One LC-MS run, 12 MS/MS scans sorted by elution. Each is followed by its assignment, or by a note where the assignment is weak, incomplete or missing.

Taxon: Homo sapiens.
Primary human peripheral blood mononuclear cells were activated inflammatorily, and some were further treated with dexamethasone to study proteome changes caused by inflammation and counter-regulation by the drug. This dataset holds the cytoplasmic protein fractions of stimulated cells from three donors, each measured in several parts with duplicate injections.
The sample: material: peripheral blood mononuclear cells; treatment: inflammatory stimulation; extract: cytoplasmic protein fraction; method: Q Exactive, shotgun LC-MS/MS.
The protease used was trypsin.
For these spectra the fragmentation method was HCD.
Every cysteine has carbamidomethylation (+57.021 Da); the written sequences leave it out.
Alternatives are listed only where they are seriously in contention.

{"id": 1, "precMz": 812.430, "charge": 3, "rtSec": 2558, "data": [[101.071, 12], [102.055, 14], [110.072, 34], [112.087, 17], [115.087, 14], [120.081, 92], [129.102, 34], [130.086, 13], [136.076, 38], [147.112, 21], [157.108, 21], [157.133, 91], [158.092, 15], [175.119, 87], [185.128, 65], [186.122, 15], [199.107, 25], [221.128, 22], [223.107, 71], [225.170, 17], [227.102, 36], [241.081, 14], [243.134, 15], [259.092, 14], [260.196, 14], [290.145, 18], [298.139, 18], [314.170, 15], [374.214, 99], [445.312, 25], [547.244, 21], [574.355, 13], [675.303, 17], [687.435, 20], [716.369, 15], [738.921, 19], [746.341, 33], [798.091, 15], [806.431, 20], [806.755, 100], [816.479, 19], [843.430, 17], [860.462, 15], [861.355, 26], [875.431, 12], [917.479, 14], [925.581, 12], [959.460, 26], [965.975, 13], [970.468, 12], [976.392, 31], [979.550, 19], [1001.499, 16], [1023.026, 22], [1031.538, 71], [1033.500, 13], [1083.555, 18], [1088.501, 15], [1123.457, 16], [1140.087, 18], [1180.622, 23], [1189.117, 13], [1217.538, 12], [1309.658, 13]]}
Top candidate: RILISLATGHREEGGENLDQAR, 99%
Theoretical neutral mass: 2434.2677 Da
Backbone bonds with an ion: 11 of 21
From protein: Annexin A6 (ANXA6, P08133)
Peaks accounted for: 806.755 -> precursor-NH3^3, 374.214 -> y3, 175.119 -> y1, 1031.538 -> b19^2, 110.072 -> H immonium, 959.460 -> y9, 1023.026 -> b19-NH3^2, 157.108 -> y1-H2O, 806.431 -> precursor-H2O^3, 738.921 -> b13^2, 1140.087 -> y21^2, 1083.555 -> y20^2, 112.087 -> R-NH3 immonium, 716.369 -> y6, 860.462 -> b16^2, 1088.501 -> y10, 158.092 -> y1-NH3, 102.055 -> E immonium, 917.479 -> b17^2, 101.071 -> Q immonium, 970.468 -> y18^2, 925.581 -> b9, 1217.538 -> y11

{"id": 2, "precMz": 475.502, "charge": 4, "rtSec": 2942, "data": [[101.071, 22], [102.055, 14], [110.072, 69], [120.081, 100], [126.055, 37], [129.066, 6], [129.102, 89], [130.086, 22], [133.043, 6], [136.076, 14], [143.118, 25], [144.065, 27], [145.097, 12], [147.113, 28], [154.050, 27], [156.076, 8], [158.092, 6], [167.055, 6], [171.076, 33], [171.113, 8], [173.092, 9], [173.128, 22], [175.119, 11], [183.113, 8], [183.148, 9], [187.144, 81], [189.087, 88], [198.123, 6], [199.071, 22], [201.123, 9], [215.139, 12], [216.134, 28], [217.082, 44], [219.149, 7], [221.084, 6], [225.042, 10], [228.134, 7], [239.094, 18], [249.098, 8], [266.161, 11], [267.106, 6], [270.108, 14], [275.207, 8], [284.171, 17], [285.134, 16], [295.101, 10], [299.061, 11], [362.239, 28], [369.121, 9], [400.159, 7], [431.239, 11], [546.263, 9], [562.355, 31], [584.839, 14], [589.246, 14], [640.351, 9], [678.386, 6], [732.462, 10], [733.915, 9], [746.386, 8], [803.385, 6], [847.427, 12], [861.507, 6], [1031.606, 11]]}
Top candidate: SEDTAVQHGLEGLSISKK, 99%
Theoretical neutral mass: 1897.9745 Da
Backbone bonds with an ion: 10 of 17
From protein: Interferon-induced protein with tetratricopeptide repeats 3 (IFIT3, O14879)
Peaks accounted for: 129.102 -> y1-H2O, 189.087 -> a2, 110.072 -> H immonium, 217.082 -> b2, 562.355 -> y5, 362.239 -> y3, 147.113 -> y1, 101.071 -> Q immonium, 130.086 -> y1-NH3, 199.071 -> b2-H2O, 102.055 -> E immonium, 584.839 -> y11^2, 1031.606 -> y10, 732.462 -> y7, 640.351 -> y12-NH3^2, 733.915 -> y14^2, 275.207 -> y2, 861.507 -> y8

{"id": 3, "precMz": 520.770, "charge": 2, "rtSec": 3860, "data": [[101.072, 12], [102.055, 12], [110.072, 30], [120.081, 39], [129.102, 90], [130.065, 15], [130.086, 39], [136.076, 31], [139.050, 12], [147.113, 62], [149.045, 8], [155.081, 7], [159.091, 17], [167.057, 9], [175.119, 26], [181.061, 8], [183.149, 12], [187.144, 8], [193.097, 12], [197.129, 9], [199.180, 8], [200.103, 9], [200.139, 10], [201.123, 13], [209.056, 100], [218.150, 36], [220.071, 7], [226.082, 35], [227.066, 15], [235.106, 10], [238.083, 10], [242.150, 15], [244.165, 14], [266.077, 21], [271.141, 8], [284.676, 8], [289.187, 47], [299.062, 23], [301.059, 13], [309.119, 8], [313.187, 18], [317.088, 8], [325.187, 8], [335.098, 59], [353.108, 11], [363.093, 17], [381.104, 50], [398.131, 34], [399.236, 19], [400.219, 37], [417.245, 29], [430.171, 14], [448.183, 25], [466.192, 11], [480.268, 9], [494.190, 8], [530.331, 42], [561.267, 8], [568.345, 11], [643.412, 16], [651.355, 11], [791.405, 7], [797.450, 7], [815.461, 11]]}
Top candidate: [Gln->pyro-Glu]-QNGDLLQAAK, 99%
Theoretical neutral mass: 1039.5298 Da
Backbone bonds with an ion: 7 of 9
From protein: Interferon-induced protein with tetratricopeptide repeats 3 (IFIT3, O14879)
Peaks accounted for: 209.056 -> b2-NH3, 129.102 -> y1-H2O, 147.113 -> y1, 381.104 -> b4-NH3, 289.187 -> y3, 530.331 -> y5, 130.086 -> y1-NH3, 400.219 -> y4-NH3, 218.150 -> y2, 226.082 -> b2, 398.131 -> b4, 417.245 -> y4, 266.077 -> b3-NH3, 399.236 -> y4-H2O, 313.187 -> internal-LQA, 643.412 -> y6, 242.150 -> internal-LQ, 201.123 -> y2-NH3, 101.072 -> Q immonium, 815.461 -> y8, 200.139 -> y2-H2O, 200.103 -> internal-QA, 494.190 -> b5-NH3, 271.141 -> internal-QAA, 797.450 -> y8-H2O

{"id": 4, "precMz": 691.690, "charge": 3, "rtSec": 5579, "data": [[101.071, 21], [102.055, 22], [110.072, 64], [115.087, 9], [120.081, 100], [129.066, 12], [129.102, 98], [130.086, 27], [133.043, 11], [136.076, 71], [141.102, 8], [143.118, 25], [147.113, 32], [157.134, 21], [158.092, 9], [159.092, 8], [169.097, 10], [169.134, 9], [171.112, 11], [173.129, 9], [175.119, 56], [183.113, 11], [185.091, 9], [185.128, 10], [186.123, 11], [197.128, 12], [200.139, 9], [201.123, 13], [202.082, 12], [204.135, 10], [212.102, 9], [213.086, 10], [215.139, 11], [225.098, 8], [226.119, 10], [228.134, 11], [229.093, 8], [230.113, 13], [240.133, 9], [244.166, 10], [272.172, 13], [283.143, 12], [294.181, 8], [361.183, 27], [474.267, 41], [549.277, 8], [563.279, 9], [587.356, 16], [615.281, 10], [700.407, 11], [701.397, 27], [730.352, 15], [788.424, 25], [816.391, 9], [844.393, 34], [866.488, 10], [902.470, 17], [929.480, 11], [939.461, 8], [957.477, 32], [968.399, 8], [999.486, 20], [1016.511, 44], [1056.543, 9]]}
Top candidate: GATLSHYNIVNNSNILGER picked at isotope +1, 90%
Theoretical neutral mass: 2071.0447 Da
Backbone bonds with an ion: 13 of 18
From protein: Medium-chain acyl-CoA ligase ACSF2, mitochondrial (ACSF2, Q96CM8)
Peaks accounted for: 136.076 -> Y immonium, 110.072 -> H immonium, 175.119 -> y1, 1016.511 -> y9, 474.267 -> y4, 844.393 -> b8, 957.477 -> b9, 361.183 -> y3, 701.397 -> y6, 143.118 -> internal-LG-CO, 788.424 -> y7, 102.055 -> E immonium, 101.071 -> a2, 999.486 -> y9-NH3, 902.470 -> y8, 587.356 -> y5, 730.352 -> b7, 230.113 -> b3, 201.123 -> internal-LS, 202.082 -> internal-NS, 129.066 -> b2, 197.128 -> internal-TL-H2O, 171.112 -> internal-LG, 215.139 -> internal-TL, 228.134 -> internal-NI, 183.113 -> internal-LS-H2O, 929.480 -> a9, 1056.543 -> b10, 200.139 -> internal-NI-CO, 173.129 -> internal-LS-CO, 212.102 -> b3-H2O, 158.092 -> y1-NH3, 939.461 -> b9-H2O, 294.181 -> y5^2, 225.098 -> internal-SH, 229.093 -> internal-NN, 549.277 -> b6-H2O

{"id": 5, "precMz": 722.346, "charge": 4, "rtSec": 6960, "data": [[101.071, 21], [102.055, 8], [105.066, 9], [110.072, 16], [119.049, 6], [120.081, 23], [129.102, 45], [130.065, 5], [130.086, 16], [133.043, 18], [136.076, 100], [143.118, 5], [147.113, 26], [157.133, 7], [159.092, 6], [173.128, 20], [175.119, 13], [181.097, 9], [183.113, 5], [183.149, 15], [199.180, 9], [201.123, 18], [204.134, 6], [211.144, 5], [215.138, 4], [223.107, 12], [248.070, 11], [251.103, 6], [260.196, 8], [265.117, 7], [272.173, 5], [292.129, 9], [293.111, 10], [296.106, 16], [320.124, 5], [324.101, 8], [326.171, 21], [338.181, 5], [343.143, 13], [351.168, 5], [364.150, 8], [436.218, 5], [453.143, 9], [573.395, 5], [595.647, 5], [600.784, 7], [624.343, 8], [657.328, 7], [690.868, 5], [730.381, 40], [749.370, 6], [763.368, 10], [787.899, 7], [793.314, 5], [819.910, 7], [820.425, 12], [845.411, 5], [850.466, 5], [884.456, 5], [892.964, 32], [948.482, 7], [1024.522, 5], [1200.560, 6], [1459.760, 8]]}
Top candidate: ISCYEASYQPLDPDKCDRDLSLIK, 90%
Theoretical neutral mass: 2885.3575 Da
Backbone bonds with an ion: 8 of 23
From protein: 6-phosphofructo-2-kinase/fructose-2,6-bisphosphatase 3 (PFKFB3, Q16875)
Peaks accounted for: 136.076 -> Y immonium, 129.102 -> y1-H2O, 730.381 -> y12^2, 892.964 -> y15^2, 147.113 -> y1, 101.071 -> Q immonium, 326.171 -> internal-PLD, 173.128 -> a2, 133.043 -> C(cam) immonium, 201.123 -> b2, 130.086 -> y1-NH3, 296.106 -> internal-CY-CO, 183.149 -> internal-PL-CO, 343.143 -> b3-H2O, 223.107 -> internal-SY-CO, 248.070 -> internal-SC, 293.111 -> internal-YE, 453.143 -> internal-CYE, 292.129 -> internal-YQ, 624.343 -> y10^2, 102.055 -> E immonium, 364.150 -> internal-YEA, 1459.760 -> y12, 260.196 -> y2, 324.101 -> internal-CY, 787.899 -> y13^2, 948.482 -> y16-NH3^2, 265.117 -> internal-YE-CO, 251.103 -> internal-SY, 211.144 -> internal-PL, 573.395 -> y5, 884.456 -> y15-NH3^2, 793.314 -> b7-H2O, 183.113 -> b2-H2O, 595.647 -> y15^3

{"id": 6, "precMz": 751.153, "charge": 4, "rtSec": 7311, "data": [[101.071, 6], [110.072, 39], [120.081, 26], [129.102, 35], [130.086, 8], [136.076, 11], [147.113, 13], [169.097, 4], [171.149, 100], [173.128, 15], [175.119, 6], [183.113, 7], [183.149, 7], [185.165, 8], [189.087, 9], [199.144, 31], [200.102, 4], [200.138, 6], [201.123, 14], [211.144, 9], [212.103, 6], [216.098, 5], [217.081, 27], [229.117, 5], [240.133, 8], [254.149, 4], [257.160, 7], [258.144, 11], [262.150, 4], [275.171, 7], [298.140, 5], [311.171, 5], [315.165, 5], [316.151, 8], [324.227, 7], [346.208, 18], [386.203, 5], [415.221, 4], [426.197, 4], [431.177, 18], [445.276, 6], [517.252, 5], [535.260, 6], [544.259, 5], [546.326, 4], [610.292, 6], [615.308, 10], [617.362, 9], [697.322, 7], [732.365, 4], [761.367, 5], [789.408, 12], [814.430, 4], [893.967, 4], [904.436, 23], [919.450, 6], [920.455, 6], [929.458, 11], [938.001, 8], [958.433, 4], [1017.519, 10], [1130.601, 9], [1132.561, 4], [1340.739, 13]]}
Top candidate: VVSEVDIAKADPAAASHPLLLN[Deamidated]GDATVAQK, 90%
Theoretical neutral mass: 3000.5768 Da
Backbone bonds with an ion: 14 of 29
From protein: Interferon-induced GTP-binding protein Mx1 (MX1, P20591)
Peaks accounted for: 171.149 -> a2, 110.072 -> H immonium, 129.102 -> y1-H2O, 199.144 -> b2, 217.081 -> internal-SE, 904.436 -> y9, 431.177 -> internal-SEVD, 346.208 -> y3, 173.128 -> internal-TV-CO, 201.123 -> internal-TV, 147.113 -> y1, 1340.739 -> y13, 789.408 -> y8, 258.144 -> y2-NH3, 1017.519 -> y10, 211.144 -> internal-PL, 189.087 -> internal-SE-CO, 1130.601 -> y11, 617.362 -> y6, 316.151 -> internal-VSE, 938.001 -> y19^2, 130.086 -> y1-NH3, 240.133 -> internal-PAA, 183.149 -> internal-PL-CO, 183.113 -> internal-TV-H2O, 275.171 -> y2, 257.160 -> y2-H2O, 324.227 -> internal-PLL, 535.260 -> internal-PAAASH, 200.138 -> internal-AK, 445.276 -> y4, 101.071 -> Q immonium, 311.171 -> internal-PAAA, 315.165 -> internal-KAD, 298.140 -> internal-VSE-H2O, 229.117 -> internal-EV, 386.203 -> y8-H2O^2, 200.102 -> internal-AQ, 415.221 -> b4, 546.326 -> y5, 169.097 -> internal-PA

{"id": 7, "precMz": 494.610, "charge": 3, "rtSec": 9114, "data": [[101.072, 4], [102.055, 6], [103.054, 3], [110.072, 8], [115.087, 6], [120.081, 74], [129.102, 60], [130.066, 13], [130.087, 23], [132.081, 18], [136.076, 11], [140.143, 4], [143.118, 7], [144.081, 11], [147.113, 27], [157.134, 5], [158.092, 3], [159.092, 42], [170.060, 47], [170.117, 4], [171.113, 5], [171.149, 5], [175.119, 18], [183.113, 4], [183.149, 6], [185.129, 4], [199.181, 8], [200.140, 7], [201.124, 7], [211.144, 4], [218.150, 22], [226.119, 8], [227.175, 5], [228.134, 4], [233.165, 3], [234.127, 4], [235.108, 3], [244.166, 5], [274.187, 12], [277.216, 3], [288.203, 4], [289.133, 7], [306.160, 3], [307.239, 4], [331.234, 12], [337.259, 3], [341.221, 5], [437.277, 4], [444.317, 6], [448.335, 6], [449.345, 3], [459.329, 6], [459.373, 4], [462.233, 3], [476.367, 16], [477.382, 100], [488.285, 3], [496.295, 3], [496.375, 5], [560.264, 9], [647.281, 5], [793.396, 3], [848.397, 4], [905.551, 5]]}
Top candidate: WFDKSFNLIIAK, 90%
Theoretical neutral mass: 1480.8078 Da
Backbone bonds with an ion: 5 of 11
From protein: Carnitine O-palmitoyltransferase 2, mitochondrial (CPT2, P23786)
Peaks accounted for: 120.081 -> F immonium, 129.102 -> y1-H2O, 159.092 -> W immonium, 147.113 -> y1, 130.087 -> y1-NH3, 218.150 -> y2, 331.234 -> y3, 200.140 -> y2-H2O, 201.124 -> y2-NH3, 444.317 -> y4, 341.221 -> internal-NLI, 647.281 -> b5-NH3, 905.551 -> y8, 462.233 -> internal-SFNL, 488.285 -> internal-FNLI, 306.160 -> a2

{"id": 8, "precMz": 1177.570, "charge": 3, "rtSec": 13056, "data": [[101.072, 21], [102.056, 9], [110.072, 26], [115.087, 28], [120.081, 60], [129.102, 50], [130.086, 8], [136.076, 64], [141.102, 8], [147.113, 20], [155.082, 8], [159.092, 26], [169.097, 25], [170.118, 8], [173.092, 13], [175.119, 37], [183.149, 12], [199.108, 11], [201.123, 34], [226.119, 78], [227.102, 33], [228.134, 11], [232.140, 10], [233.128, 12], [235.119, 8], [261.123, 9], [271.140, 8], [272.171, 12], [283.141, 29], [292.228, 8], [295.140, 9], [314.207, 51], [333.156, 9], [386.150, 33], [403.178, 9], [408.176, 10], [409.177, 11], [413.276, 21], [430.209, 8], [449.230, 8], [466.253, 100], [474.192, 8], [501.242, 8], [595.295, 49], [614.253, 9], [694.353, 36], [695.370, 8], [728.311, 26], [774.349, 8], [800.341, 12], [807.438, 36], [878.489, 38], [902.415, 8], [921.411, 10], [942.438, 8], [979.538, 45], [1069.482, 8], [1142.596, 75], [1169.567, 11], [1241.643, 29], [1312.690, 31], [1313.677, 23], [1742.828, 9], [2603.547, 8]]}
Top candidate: LDPQCWGVNVQPYSGSPANFAVYTALVEPHGR picked at isotope +1, 75%; or LDPQCWGVN[Deamidated]VQPYSGSPANFAVYTALVEPHGR, 5%
Peaks accounted for for the leading candidate: 466.253 -> y4, 226.119 -> internal-PQ, 1142.596 -> y10, 136.076 -> Y immonium, 120.081 -> F immonium, 595.295 -> y5, 979.538 -> y9, 878.489 -> y8, 175.119 -> y1, 694.353 -> y6, 807.438 -> y7, 201.123 -> a2, 227.102 -> internal-EP, 386.150 -> internal-PQC, 1312.690 -> y12, 283.141 -> internal-PAN, 1241.643 -> y11, 159.092 -> W immonium, 110.072 -> H immonium, 169.097 -> internal-PA, 101.072 -> Q immonium, 173.092 -> internal-TA, 233.128 -> internal-PY-CO, 800.341 -> b6, 199.108 -> internal-EP-CO, 228.134 -> internal-VQ, 232.140 -> y2, 261.123 -> internal-PY, 614.253 -> b5, 333.156 -> internal-ANF, 102.056 -> E immonium, 501.242 -> internal-PANFA, 235.119 -> internal-PH, 430.209 -> internal-PANF, 271.140 -> internal-GVN, 141.102 -> internal-PA-CO, 449.230 -> y4-NH3, 155.082 -> internal-TA-H2O

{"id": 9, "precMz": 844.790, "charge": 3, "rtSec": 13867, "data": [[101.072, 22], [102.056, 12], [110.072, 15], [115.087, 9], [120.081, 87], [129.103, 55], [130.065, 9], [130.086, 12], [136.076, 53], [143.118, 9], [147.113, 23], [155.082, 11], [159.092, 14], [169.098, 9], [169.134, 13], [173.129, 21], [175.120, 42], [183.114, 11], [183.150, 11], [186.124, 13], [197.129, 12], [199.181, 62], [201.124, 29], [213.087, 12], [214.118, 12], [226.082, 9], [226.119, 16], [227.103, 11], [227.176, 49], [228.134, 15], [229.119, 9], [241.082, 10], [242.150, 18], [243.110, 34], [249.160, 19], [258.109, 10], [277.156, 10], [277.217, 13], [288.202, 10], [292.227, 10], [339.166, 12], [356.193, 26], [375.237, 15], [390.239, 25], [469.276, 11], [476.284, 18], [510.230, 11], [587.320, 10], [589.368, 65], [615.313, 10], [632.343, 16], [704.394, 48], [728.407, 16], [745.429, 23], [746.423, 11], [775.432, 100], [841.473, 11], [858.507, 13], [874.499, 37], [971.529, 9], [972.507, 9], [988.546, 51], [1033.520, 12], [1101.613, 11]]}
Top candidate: IIYLNQLLQ[Deamidated]EDSLNVADLTSLR, 90%; or IIYLNQLLQEDSLNVADLTSLR picked at isotope +1, 5%
Deamidation and a 13C precursor both add about 1 Da.
Theoretical neutral mass: 2531.3483 Da
Backbone bonds with an ion: 13 of 21
From protein: Proteasome activator complex subunit 2 (PSME2, Q9UL46)
Peaks accounted for for the leading candidate: 775.432 -> y7, 589.368 -> y5, 199.181 -> a2, 136.076 -> Y immonium, 988.546 -> y9, 227.176 -> b2, 704.394 -> y6, 175.120 -> y1, 874.499 -> y8, 243.110 -> internal-NQ, 201.124 -> internal-SL, 356.193 -> internal-LNQ, 390.239 -> b3, 745.429 -> b6, 101.072 -> Q immonium, 173.129 -> internal-SL-CO, 249.160 -> internal-IY-CO, 242.150 -> internal-QL, 476.284 -> y4, 728.407 -> b6-NH3, 375.237 -> y3, 228.134 -> internal-LN, 186.124 -> internal-NV-CO, 858.507 -> b7, 102.056 -> E immonium, 214.118 -> internal-NV, 841.473 -> b7-NH3, 469.276 -> internal-LNQL, 183.114 -> internal-SL-H2O, 288.202 -> y2, 277.156 -> internal-IY, 229.119 -> internal-DL, 971.529 -> y9-NH3

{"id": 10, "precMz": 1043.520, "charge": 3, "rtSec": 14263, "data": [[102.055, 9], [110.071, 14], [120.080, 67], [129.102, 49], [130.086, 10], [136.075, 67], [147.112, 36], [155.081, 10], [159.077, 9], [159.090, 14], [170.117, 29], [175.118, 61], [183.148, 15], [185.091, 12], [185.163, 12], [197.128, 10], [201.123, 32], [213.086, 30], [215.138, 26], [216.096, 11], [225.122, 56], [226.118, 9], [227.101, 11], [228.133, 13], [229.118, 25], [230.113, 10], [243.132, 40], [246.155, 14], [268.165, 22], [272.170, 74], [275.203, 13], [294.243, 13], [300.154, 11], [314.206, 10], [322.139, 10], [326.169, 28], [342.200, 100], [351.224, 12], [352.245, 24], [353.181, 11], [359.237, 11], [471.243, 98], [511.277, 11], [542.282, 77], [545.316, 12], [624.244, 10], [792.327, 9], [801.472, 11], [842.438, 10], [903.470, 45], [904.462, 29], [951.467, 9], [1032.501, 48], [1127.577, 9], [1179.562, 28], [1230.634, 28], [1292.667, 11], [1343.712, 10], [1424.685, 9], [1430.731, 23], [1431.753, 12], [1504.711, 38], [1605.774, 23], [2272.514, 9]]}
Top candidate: SAYCAASVASLTNIITPDLFEGTAEWIAR picked at isotope +1, 90%
Theoretical neutral mass: 3126.5332 Da
Backbone bonds with an ion: 12 of 28
From protein: Protein farnesyltransferase subunit beta (FNTB, P49356)
Peaks accounted for: 136.075 -> Y immonium, 120.080 -> F immonium, 175.118 -> y1, 1032.501 -> y9, 903.470 -> y8, 326.169 -> internal-PDL, 1179.562 -> y10, 1605.774 -> y14, 159.090 -> W immonium, 246.155 -> y2, 545.316 -> y4, 1292.667 -> y11, 359.237 -> y3, 322.139 -> b3, 624.244 -> b6, 230.113 -> internal-AAS, 102.055 -> E immonium, 792.327 -> b8-H2O, 159.077 -> b2

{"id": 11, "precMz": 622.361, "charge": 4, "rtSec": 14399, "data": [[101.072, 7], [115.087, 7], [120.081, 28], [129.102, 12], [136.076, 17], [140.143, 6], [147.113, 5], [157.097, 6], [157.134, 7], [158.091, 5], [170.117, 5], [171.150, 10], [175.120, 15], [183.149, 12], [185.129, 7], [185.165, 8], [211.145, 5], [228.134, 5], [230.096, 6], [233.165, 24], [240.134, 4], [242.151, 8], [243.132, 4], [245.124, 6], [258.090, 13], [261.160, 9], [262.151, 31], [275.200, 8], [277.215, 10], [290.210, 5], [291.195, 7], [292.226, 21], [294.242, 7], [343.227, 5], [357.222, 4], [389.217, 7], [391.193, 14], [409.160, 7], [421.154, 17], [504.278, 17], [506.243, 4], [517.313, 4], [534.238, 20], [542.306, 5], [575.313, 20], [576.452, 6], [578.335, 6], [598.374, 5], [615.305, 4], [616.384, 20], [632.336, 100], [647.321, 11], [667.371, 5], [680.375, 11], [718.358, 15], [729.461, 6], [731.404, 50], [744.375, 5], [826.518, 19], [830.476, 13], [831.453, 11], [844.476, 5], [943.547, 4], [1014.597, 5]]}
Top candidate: FIQKVPIPCYLIALVVGALESR, 99%
Theoretical neutral mass: 2485.4131 Da
Backbone bonds with an ion: 18 of 21
From protein: Leukotriene A-4 hydrolase (LTA4H, P09960)
Peaks accounted for: 632.336 -> y6, 731.404 -> y7, 262.151 -> y2, 120.081 -> F immonium, 233.165 -> a2, 575.313 -> y5, 616.384 -> b5, 534.238 -> internal-IPCY, 826.518 -> b7, 136.076 -> Y immonium, 504.278 -> y4, 421.154 -> internal-PCY, 175.120 -> y1, 718.358 -> internal-PCYLIA, 391.193 -> y3, 258.090 -> internal-PC, 830.476 -> y8, 129.102 -> internal-VG-CO, 183.149 -> internal-PI-CO, 647.321 -> internal-PCYLI, 680.375 -> b11^2, 261.160 -> b2, 242.151 -> internal-IQ, 389.217 -> b3, 157.134 -> internal-IA-CO, 185.129 -> internal-IA, 101.072 -> Q immonium, 245.124 -> y2-NH3, 230.096 -> internal-PC-CO, 157.097 -> internal-VG, 211.145 -> internal-PI, 744.375 -> internal-PIPCYL, 158.091 -> y1-NH3, 598.374 -> b5-H2O, 542.306 -> b9^2, 228.134 -> internal-VGA, 1014.597 -> y10, 517.313 -> b4, 243.132 -> internal-LE, 615.305 -> y6-NH3, 357.222 -> b6^2, 943.547 -> y9

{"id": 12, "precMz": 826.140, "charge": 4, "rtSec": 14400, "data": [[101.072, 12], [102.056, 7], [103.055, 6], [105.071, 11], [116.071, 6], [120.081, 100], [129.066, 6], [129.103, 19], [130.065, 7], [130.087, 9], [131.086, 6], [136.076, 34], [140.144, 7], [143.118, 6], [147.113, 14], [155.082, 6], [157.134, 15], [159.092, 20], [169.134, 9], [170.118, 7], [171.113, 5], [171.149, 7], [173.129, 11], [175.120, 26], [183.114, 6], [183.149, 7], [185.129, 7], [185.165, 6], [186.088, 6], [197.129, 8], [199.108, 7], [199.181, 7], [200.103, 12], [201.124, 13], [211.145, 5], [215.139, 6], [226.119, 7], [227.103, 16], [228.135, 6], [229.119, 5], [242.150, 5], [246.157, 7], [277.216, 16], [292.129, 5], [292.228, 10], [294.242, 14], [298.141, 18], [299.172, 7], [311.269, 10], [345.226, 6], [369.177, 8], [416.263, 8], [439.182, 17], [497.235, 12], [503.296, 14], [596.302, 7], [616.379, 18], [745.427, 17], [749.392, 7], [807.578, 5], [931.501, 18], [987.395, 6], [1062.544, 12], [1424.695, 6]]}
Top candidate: LSGGDDDAAGQFFPEAAQVAYQMWELSAVAR picked at isotope +1, 90%
Theoretical neutral mass: 3299.5193 Da
Backbone bonds with an ion: 12 of 30
From protein: Annexin A6 (ANXA6, P08133)
Peaks accounted for: 120.081 -> F immonium, 136.076 -> Y immonium, 175.120 -> y1, 159.092 -> W immonium, 616.379 -> y6, 298.141 -> internal-PEA, 931.501 -> y8, 745.427 -> y7, 227.103 -> internal-PE, 503.296 -> y5, 201.124 -> b2, 1062.544 -> y9, 101.072 -> Q immonium, 497.235 -> internal-PEAAQ, 200.103 -> internal-AQ, 173.129 -> a2, 416.263 -> y4, 369.177 -> internal-PEAA, 199.108 -> internal-PE-CO, 246.157 -> y2, 102.056 -> E immonium, 299.172 -> internal-AQV, 596.302 -> internal-PEAAQV, 183.114 -> b2-H2O, 1424.695 -> y12, 129.066 -> internal-AG, 186.088 -> internal-GQ, 345.226 -> y3, 987.395 -> b11, 143.118 -> internal-VA-CO, 228.135 -> internal-QV, 171.113 -> internal-VA, 242.150 -> internal-AVA, 292.129 -> internal-YQ